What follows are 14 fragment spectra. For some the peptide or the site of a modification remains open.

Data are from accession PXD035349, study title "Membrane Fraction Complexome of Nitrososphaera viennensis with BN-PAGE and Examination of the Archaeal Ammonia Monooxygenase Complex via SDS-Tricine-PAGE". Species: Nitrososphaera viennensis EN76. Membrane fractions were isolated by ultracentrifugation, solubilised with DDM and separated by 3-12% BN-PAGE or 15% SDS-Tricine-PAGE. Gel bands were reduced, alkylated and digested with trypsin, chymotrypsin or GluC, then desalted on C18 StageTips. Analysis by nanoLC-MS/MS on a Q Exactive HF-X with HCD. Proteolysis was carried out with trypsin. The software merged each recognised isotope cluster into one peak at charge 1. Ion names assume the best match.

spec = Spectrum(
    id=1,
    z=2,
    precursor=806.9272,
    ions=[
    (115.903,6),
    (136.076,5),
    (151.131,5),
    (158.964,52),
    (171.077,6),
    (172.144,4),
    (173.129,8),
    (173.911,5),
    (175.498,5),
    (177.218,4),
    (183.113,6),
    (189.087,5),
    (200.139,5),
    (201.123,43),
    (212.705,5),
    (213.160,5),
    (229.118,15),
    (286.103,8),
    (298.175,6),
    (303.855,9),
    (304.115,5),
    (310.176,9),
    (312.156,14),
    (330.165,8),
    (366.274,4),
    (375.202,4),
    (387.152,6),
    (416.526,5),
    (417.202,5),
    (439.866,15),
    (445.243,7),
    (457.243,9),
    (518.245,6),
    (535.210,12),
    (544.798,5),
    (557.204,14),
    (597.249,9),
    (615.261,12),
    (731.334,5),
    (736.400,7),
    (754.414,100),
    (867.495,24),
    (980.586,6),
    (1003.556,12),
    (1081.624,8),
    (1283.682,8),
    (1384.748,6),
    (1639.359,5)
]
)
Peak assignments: 310.176: y2, 457.243: y3, 754.414: y6, 867.495: y7, 980.586: y8, 1081.624: y9, 1283.682: y11, 1384.748: y12, 229.118: b2, 330.165: b3, 417.202: b4, 736.400: y6-H2O, 312.156: b3-H2O, 615.261: b6-H2O, 201.123: a2, 171.077: int(TS-H2O), 189.087: int(TS), 286.103: int(TSD-H2O), 298.175: int(IPS), 304.115: int(TSD), 445.243: int(PSLF), 136.076: immonium Y
Best hit: EVTSDTLIPSLFYK
Probability correct: 99%

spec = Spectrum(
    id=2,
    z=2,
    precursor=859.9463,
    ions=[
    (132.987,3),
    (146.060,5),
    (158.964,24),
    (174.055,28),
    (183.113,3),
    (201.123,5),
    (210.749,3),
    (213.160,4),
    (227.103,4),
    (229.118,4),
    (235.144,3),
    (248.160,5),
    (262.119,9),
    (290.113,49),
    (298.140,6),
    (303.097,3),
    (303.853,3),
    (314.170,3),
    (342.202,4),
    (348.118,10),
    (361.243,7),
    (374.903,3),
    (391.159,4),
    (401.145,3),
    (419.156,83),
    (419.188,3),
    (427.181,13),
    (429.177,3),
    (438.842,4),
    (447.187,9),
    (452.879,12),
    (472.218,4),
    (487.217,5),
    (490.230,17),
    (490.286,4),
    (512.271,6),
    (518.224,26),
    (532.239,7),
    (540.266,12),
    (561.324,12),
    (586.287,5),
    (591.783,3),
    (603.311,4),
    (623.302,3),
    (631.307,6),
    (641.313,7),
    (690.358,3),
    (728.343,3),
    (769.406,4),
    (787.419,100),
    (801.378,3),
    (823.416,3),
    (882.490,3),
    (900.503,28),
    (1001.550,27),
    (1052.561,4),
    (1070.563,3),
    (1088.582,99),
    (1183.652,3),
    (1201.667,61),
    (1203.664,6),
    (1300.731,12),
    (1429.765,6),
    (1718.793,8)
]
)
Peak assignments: 248.160: y2, 361.243: y3, 490.286: y4, 561.324: y5, 787.419: y7, 900.503: y8, 1001.550: y9, 1088.582: y10, 1201.667: y11, 1300.731: y12, 1429.765: y13, 290.113: b2, 419.156: b3, 518.224: b4, 631.307: b5, 769.406: y7-H2O, 882.490: y8-H2O, 1070.563: y10-H2O, 1183.652: y11-H2O, 401.145: b3-H2O, 801.378: b7-H2O, 262.119: a2, 391.159: a3, 490.230: a4, 603.311: a5, 183.113: int(LS-H2O), 201.123: int(LS), 213.160: int(VL), 227.103: int(PE), 229.118: int(EV), 298.140: int(PEA), 314.170: int(AEL), 342.202: int(EVL), 348.118: int(W[Dioxidation]E), 427.181: int(PEAE), 429.177: int(W[Dioxidation]EV-H2O), 447.187: int(W[Dioxidation]EV), 540.266: int(PEAEL), 641.313: int(PEAELT)
Best hit: AW[Dioxidation]EVLSTLPEAELTK
Probability correct: 90%

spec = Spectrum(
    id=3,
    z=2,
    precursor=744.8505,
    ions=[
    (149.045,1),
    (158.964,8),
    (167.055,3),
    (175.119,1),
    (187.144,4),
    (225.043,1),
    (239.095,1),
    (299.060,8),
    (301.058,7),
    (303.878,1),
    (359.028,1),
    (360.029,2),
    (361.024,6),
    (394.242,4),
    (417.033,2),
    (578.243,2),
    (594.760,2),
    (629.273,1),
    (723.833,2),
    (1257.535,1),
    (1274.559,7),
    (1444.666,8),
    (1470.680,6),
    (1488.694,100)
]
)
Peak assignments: 175.119: y1, 1274.559: y11, 578.243: b5, 1257.535: y11-NH3, 629.273: y11-NH3²⁺, 187.144: a2, 1488.694: precursor
Best hit: TIPEDEYKAGTSR + a sodium ion in place of a proton (+21.982 Da) (site open)
Probability correct: 40%

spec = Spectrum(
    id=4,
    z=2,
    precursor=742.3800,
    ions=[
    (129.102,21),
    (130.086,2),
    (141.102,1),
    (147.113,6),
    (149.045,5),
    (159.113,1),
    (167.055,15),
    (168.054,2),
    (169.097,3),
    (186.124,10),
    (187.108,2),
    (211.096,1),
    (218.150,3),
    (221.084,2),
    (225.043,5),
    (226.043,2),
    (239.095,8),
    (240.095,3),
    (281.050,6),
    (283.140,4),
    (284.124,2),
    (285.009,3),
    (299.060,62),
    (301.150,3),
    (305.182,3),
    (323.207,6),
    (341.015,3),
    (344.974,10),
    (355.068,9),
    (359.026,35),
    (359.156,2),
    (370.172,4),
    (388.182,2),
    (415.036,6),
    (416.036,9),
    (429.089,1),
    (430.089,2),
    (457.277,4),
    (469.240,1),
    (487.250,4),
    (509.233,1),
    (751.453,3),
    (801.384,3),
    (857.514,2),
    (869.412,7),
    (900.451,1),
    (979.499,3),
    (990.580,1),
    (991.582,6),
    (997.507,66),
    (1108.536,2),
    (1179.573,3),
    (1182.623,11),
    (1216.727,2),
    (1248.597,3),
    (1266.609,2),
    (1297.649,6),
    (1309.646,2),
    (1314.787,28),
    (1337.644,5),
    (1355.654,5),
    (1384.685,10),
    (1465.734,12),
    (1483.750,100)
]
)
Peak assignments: no assignments
Best hit: unassigned

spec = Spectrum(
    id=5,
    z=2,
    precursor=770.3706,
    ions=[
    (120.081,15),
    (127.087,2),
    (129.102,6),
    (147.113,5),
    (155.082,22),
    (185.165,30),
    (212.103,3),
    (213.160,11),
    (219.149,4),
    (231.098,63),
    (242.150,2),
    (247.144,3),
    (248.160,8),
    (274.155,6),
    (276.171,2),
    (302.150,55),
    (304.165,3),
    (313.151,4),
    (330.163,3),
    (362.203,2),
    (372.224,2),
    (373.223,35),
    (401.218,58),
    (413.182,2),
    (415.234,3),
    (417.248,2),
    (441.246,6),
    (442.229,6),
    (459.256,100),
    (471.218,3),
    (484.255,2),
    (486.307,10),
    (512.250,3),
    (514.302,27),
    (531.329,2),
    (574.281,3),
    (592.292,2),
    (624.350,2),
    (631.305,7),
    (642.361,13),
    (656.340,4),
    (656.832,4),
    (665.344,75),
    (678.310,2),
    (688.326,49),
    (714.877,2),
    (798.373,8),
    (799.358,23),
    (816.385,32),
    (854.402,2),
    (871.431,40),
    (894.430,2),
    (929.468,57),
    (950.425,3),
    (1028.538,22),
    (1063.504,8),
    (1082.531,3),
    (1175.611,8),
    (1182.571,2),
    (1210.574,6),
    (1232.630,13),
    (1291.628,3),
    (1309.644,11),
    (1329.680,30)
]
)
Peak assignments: 231.098: y2, 330.163: y3, 276.171: b2, 678.310: b6, 950.425: b9, 1063.504: b10, 1210.574: b11, 1309.644: b12, 688.326: y13-NH3²⁺, 1291.628: b12-H2O, 120.081: immonium F
Best hit: FKETGDNTGIFVPD
Probability correct: 80%

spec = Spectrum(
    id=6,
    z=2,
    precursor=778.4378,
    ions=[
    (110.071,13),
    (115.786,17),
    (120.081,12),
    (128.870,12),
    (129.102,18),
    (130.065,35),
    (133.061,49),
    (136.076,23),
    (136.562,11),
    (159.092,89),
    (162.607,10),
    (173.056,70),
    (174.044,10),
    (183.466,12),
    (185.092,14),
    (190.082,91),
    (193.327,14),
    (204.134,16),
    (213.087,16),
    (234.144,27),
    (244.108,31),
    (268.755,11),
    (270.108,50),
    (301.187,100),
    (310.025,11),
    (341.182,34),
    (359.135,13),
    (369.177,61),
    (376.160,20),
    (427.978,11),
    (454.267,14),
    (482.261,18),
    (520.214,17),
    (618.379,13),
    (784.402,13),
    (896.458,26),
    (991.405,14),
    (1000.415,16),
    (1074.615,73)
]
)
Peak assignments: 234.144: y2, 618.379: y6, 1074.615: y10, 270.108: b3, 369.177: b4, 482.261: b5, 129.102: y1-H2O, 341.182: a4, 454.267: a5
Best hit: PGDVISQQLASLLSK
Probability correct: 90%

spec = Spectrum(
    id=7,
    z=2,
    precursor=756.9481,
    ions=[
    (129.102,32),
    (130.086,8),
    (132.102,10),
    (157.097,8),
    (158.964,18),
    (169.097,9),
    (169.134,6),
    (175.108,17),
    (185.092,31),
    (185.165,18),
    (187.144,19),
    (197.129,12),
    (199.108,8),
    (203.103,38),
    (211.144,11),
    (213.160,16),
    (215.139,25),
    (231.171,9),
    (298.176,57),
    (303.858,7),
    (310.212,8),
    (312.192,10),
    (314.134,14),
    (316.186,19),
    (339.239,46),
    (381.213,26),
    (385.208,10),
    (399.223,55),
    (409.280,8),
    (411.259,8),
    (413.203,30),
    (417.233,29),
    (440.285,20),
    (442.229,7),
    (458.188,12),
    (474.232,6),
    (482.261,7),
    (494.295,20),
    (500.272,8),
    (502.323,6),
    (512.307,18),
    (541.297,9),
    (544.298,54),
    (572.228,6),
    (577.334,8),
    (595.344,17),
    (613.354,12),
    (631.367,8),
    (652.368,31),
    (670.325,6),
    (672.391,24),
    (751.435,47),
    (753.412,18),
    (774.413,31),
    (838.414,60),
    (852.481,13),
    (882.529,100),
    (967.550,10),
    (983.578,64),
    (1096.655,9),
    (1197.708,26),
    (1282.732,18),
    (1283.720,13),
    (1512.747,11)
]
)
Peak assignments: 132.102: y1, 231.171: y2, 544.298: y5, 672.391: y6, 882.529: y8, 983.578: y9, 1096.655: y10, 1197.708: y11, 203.103: b2, 316.186: b3, 417.233: b4, 631.367: b6, 1282.732: b12, 213.160: y2-H2O, 185.092: b2-H2O, 298.176: b3-H2O, 399.223: b4-H2O, 512.307: b5-H2O, 613.354: b6-H2O, 175.108: a2, 187.144: int(TL-CO), 197.129: int(TL-H2O), 199.108: int(TP), 211.144: int(PL), 215.139: int(TL), 312.192: int(LTP), 314.134: int(PTD), 339.239: int(PLK), 413.203: int(PTDV), 440.285: int(TPLK), 442.229: int(KPTD), 652.368: int(PLKPTD)
Best hit: TTLTLTPLKPTDVL
Probability correct: 99%

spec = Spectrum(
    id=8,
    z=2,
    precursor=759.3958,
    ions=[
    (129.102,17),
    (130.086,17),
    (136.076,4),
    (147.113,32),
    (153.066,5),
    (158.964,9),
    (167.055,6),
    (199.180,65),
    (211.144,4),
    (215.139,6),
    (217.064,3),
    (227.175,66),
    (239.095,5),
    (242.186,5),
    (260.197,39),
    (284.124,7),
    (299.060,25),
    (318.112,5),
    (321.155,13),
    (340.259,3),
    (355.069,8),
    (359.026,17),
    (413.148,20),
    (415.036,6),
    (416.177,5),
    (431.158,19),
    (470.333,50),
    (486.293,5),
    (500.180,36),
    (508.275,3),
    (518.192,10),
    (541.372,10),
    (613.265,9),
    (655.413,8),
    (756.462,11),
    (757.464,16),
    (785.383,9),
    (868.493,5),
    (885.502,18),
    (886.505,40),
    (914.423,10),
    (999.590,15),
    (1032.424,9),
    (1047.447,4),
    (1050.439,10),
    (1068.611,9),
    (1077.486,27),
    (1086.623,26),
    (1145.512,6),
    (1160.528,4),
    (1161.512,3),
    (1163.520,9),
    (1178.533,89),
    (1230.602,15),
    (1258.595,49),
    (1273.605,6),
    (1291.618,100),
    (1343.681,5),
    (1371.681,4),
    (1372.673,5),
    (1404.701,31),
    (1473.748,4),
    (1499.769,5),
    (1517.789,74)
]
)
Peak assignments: 147.113: y1, 260.197: y2, 508.275: y4, 785.383: y6, 914.423: y7, 1077.486: y8, 1178.533: y9, 1291.618: y10, 1404.701: y11, 227.175: b2, 340.259: b3, 1258.595: b10, 1371.681: b11, 129.102: y1-H2O, 130.086: y1-NH3, 242.186: y2-H2O, 1160.528: y9-H2O, 1161.512: y9-NH3, 1273.605: y10-H2O, 199.180: a2, 1230.602: a10, 1343.681: a11, 1517.789: precursor, 215.139: int(IT), 136.076: immonium Y, 1372.673: b11+i
Best hit: ILITYENYPELK and a sodium ion in place of a proton (+21.982 Da), position not fixed by the fragments
Probability correct: 90%

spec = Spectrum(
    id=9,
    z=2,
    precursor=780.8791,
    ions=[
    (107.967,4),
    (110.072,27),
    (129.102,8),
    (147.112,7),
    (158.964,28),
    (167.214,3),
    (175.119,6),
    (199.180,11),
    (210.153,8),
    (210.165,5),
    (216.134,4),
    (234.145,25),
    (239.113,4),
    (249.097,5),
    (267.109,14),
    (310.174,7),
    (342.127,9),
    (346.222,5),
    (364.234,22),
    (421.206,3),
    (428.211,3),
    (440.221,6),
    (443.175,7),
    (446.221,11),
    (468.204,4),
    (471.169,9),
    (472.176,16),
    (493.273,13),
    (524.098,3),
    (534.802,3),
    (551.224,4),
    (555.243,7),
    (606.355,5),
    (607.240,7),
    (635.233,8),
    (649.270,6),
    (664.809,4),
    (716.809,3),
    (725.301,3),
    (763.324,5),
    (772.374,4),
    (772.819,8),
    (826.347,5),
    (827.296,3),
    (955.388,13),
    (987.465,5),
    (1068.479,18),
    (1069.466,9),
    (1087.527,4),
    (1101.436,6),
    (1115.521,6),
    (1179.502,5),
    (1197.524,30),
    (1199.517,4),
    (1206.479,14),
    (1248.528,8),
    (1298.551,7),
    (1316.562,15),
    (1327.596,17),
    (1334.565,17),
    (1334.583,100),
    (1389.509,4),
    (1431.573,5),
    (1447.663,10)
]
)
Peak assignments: 147.112: y1, 234.145: y2, 446.221: y4, 725.301: y6, 826.347: y7, 955.388: y8, 1068.479: y9, 1197.524: y10, 1334.583: y11, 1447.663: y12, 364.234: b3, 493.273: b4, 606.355: b5, 987.465: b8, 1115.521: b9, 1327.596: b11, 129.102: y1-H2O, 216.134: y2-H2O, 428.211: y4-H2O, 1179.502: y10-H2O, 1316.562: y11-H2O, 346.222: b3-H2O, 199.180: a2, 1087.527: a9, 772.374: precursor-NH3²⁺, 239.113: int(HE-CO), 249.097: int(HE-H2O), 267.109: int(HE), 110.072: immonium H
Best hit: LIHELETEQPDSK with a sodium ion in place of a proton (+21.982 Da); the site is not settled
Probability correct: 90%

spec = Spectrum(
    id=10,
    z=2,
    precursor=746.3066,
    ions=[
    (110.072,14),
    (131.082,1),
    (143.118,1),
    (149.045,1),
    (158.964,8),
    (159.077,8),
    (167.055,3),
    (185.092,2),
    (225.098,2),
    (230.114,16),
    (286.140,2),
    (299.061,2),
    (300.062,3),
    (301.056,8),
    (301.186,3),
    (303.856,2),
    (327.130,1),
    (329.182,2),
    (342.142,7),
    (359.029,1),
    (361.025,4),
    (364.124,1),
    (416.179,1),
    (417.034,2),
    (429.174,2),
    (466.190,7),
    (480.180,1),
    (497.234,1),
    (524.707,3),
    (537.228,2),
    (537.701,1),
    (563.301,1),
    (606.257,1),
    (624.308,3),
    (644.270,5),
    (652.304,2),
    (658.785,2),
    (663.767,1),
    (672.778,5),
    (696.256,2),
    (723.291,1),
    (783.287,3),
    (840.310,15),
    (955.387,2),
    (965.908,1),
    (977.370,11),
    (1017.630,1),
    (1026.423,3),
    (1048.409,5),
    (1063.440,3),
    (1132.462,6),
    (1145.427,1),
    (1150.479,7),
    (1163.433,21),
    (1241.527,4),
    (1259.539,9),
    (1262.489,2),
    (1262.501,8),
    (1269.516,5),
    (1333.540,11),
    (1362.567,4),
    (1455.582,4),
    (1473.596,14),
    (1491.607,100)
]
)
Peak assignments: no assignments
Best hit: not identified

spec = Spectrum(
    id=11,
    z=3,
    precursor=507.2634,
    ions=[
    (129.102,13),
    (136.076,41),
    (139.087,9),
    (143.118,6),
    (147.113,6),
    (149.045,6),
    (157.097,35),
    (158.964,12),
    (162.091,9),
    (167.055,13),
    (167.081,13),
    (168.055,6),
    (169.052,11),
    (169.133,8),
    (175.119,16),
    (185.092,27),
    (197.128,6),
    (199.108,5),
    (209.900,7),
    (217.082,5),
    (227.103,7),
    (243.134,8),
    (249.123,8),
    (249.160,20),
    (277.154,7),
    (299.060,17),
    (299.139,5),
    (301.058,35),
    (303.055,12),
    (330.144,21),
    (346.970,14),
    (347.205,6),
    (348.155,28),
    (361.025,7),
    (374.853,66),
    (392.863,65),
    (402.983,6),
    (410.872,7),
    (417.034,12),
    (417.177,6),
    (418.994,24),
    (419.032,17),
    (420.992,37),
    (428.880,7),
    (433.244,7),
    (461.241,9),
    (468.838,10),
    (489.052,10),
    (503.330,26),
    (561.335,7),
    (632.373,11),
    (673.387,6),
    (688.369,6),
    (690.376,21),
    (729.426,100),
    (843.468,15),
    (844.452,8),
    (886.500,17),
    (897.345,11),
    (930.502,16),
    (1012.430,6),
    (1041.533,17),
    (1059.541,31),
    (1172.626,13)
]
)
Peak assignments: 175.119: y1, 503.330: y4, 632.373: y5, 729.426: y6, 843.468: y7, 930.502: y8, 1059.541: y9, 1172.626: y10, 185.092: b2, 348.155: b3, 461.241: b4, 1041.533: y9-H2O, 167.081: b2-H2O, 330.144: b3-H2O, 157.097: a2, 433.244: a4, 199.108: int(PE-CO), 217.082: int(ES), 227.103: int(PE), 243.134: int(IE), 249.160: int(YI-CO), 277.154: int(YI), 136.076: immonium Y
Best hit: [Delta:H(2)C(2)]-ASYIESNPETVKR
Probability correct: 85%

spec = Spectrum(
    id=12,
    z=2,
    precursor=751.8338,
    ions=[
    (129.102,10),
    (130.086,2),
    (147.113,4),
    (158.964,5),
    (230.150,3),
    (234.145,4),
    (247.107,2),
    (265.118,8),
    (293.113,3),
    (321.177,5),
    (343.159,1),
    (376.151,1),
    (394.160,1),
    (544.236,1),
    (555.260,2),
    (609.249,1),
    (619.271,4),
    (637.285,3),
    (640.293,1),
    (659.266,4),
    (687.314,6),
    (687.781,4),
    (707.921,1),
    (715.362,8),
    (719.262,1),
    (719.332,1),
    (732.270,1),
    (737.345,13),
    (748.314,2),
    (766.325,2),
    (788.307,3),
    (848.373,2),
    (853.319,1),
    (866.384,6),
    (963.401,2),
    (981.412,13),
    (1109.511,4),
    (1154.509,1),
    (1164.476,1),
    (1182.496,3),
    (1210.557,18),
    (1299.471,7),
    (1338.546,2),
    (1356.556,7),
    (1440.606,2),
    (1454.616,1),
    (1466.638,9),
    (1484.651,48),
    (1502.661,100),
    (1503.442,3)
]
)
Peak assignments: 147.113: y1, 234.145: y2, 321.177: y3, 640.293: y6, 737.345: y7, 866.384: y8, 981.412: y9, 1109.511: y10, 555.260: y10²⁺, 1210.557: y11, 687.314: y12²⁺, 293.113: b2, 394.160: b3, 637.285: b5, 766.325: b6, 1182.496: b10, 1356.556: b12, 129.102: y1-H2O, 130.086: y1-NH3, 719.332: y7-H2O, 848.373: y8-H2O, 963.401: y9-H2O, 376.151: b3-H2O, 619.271: b5-H2O, 748.314: b6-H2O, 1164.476: b10-H2O, 1338.546: b12-H2O, 265.118: a2, 1502.661: precursor
Best hit: EYTKDEPPAESSK with a sodium ion in place of a proton (+21.982 Da) (unlocalised)
Probability correct: 90%

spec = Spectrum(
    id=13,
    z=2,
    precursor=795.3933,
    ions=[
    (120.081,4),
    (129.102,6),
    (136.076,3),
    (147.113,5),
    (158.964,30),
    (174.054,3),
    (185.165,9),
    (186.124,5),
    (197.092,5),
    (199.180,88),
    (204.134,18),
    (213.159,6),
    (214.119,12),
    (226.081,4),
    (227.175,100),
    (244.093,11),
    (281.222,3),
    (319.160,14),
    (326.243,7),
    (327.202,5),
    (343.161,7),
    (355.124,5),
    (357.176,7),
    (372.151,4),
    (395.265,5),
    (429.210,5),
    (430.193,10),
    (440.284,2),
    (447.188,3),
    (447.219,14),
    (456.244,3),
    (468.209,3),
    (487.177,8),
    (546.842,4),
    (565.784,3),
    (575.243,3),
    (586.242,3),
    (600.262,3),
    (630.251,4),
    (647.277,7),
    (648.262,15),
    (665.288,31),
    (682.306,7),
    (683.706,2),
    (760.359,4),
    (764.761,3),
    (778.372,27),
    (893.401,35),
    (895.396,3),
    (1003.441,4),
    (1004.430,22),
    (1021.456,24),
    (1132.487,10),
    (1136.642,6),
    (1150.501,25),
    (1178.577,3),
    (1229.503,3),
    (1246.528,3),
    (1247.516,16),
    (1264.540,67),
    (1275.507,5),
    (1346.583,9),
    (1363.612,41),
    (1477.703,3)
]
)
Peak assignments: 147.113: y1, 204.134: y2, 319.160: y3, 447.219: y4, 665.288: y5, 778.372: y6, 893.401: y7, 1021.456: y8, 1150.501: y9, 1264.540: y10, 1363.612: y11, 682.306: y11²⁺, 227.175: b2, 326.243: b3, 440.284: b4, 129.102: y1-H2O, 186.124: y2-H2O, 429.210: y4-H2O, 430.193: y4-NH3, 647.277: y5-H2O, 648.262: y5-NH3, 760.359: y6-H2O, 1003.441: y8-H2O, 1004.430: y8-NH3, 1132.487: y9-H2O, 1246.528: y10-H2O, 1247.516: y10-NH3, 1346.583: y11-NH3, 199.180: a2, 185.165: int(LV-CO), 213.159: int(LV), 214.119: int(VN), 226.081: int(NE-H2O), 244.093: int(NE), 327.202: int(LVN), 343.161: int(VNE), 357.176: int(QDL), 372.151: int(NEQ), 447.188: int(DLW[Dioxidation]), 456.244: int(LVNE), 487.177: int(NEQD), 575.243: int(QDLW[Dioxidation])
Best hit: ILVNEQDLW[Dioxidation]QDGK
Probability correct: 90%

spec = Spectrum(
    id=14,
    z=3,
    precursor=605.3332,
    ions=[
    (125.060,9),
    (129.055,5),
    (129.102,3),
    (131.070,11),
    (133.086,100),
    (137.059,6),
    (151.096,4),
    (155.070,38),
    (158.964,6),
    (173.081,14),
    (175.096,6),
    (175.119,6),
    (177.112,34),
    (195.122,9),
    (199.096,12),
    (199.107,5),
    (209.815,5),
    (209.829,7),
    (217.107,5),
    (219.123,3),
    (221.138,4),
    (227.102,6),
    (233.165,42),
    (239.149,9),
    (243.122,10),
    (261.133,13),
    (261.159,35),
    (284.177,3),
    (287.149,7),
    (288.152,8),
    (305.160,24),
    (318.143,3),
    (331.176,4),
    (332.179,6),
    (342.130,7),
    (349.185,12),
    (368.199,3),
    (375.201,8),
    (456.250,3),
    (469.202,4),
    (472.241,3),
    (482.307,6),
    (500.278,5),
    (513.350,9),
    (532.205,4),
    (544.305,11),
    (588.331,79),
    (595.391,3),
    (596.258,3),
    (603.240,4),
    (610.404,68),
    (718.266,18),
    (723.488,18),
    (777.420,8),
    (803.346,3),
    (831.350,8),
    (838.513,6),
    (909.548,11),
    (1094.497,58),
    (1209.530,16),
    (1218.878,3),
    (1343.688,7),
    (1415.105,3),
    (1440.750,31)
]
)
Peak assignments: 513.350: y4, 610.404: y5, 723.488: y6, 838.513: y7, 909.548: y8, 1343.688: y11, 1440.750: y12, 777.420: y13²⁺, 261.159: b2, 129.102: y1-H2O, 233.165: a2, 342.130: int(PED), 532.205: int(PEDW[Trp->Kynurenin]), 603.240: int(PEDW[Trp->Kynurenin]A), 718.266: int(PEDW[Trp->Kynurenin]AD)
Best hit: FLLPEDW[Trp->Kynurenin]ADIPPLRK
Probability correct: 85%